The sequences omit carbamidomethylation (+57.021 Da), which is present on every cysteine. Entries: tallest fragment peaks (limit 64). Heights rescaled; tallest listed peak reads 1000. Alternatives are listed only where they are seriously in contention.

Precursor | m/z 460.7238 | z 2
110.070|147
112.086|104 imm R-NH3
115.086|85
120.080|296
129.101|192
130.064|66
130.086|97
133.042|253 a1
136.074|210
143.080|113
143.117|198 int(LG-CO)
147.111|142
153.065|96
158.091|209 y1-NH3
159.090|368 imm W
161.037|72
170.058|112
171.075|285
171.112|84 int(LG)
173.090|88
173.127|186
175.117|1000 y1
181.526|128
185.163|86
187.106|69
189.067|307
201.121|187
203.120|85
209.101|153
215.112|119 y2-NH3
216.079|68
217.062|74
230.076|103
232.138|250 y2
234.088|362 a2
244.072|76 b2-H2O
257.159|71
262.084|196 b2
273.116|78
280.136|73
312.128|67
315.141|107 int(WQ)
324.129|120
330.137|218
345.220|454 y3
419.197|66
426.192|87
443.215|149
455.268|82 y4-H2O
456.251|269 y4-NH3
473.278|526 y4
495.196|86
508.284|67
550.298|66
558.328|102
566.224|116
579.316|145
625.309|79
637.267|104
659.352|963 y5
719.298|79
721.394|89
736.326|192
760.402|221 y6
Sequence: CTWQLGR, firm, 99%
Modified residues: only the fixed ones
Molecular formula: C39H61N13O11S
Calculated mass: 919.4334 Da
Mass error: -0.4 ppm
Explained intensity: 51%
Backbone bonds with an ion: 6 of 6
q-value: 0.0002
Taxon: Mus musculus

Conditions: Sample: Mus musculus. Liver decellularized with NaCl then SDS and acetone wash; reduced, alkylated, PNGase F deglycosylated, digested with Lys-C and trypsin, C18 desalted; nanoLC on C18 column, Orbitrap Eclipse with FAIMS, label-free DDA with HCD. The enzyme used for digestion was trypsin. Method used for fragmentation: HCD.